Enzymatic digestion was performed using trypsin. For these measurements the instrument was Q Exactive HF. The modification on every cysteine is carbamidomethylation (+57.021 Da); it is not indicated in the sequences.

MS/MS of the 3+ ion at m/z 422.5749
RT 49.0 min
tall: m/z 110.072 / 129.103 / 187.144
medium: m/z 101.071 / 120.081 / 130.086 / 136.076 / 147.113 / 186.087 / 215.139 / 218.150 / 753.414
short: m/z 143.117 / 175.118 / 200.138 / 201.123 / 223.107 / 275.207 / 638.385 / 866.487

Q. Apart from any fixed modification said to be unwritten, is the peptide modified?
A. None to report.

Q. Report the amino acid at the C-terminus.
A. K (lysine).

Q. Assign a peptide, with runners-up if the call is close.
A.
1. TLANLDSYIKK (high)

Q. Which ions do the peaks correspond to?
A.
129.103	y1-H2O+
130.086	y1-NH3+
136.076	imm Y
147.113	y1+
186.087	int AN
187.144	a2+
215.139	b2+
275.207	y2+
638.385	y5+
753.414	y6+
866.487	y7+

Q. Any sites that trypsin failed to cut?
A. 1; cleavage was missed after K10.

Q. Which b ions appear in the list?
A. b2.